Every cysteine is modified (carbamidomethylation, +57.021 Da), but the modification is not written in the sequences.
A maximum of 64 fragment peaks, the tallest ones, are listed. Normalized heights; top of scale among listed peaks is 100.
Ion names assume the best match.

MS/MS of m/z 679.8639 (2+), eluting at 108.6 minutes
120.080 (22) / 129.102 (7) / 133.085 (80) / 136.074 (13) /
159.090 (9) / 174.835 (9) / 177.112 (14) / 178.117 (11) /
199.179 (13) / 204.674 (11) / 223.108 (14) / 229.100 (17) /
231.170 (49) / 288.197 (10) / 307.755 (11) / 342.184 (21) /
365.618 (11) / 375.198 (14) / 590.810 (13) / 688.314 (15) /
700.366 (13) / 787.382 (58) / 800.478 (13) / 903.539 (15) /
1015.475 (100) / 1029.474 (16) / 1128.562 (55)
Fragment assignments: y_2+ +LV 231.170, b_6+ 688.314, b_7+ +V 787.382, b_9+ +PM 1015.475, b_10+ +I 1128.562, internal-PM 229.100, internal-PMI 342.184
Top candidate: VKDTEDVPMILV
Conf.: 0.90
Lower-ranked matches: none found
Elemental formula: C60H103N13O20S
Intensity explained: 49%
Protein's organism: Homo sapiens
Termini: one end was not made by the enzyme

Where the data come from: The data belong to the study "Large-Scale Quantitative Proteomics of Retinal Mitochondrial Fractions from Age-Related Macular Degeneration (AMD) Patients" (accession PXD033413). Sample source (organism): Homo sapiens. The sample: material: retinal pigment epithelium, organelle-enriched fraction; clinical group: early AMD (Minnesota Grading System stage 2). Peptides were produced with trypsin as the protease. Instrument of acquisition: Orbitrap Fusion Lumos.